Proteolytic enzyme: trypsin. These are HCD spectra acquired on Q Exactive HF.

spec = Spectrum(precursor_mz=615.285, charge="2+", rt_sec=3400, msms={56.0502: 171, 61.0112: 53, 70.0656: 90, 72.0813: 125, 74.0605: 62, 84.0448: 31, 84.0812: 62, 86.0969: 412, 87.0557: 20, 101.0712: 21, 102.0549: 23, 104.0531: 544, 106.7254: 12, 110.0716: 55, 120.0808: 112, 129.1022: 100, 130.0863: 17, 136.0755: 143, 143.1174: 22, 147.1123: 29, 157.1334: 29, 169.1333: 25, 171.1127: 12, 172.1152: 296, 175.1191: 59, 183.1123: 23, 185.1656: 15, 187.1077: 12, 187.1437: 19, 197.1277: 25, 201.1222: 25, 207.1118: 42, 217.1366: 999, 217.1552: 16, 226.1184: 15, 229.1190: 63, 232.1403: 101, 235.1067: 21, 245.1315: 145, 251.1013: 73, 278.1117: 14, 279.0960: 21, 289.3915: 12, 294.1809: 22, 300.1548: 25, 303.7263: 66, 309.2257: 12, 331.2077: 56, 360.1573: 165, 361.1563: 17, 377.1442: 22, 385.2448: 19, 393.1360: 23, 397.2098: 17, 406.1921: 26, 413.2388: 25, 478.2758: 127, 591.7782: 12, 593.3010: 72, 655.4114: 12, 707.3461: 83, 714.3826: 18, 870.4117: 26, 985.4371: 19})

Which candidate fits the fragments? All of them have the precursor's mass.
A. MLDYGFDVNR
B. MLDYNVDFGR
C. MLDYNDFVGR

C, peptide MLDYNDFVGR. Compare the matched b and y ions: 6 for A, 8 for B and 10 for C.

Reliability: 0.99
Peak labels:
* 72.0813 = immonium V
* 86.0969 = immonium L/I
* 87.0557 = immonium N
* 104.0531 = immonium M
* 120.0808 = immonium F
* 136.0755 = immonium Y
* 175.1191 = y1
* 201.1222 = internal-LD-CO
* 217.1366 = a2
* 229.1190 = internal-LD
* 232.1403 = y2
* 245.1315 = b2
* 251.1013 = internal-DY-CO
* 278.1117 = internal-YN
* 279.0960 = internal-DY
* 331.2077 = y3
* 360.1573 = b3
* 377.1442 = internal-NDF
* 478.2758 = y4
* 593.3010 = y5
* 707.3461 = y6
* 870.4117 = y7
* 985.4371 = y8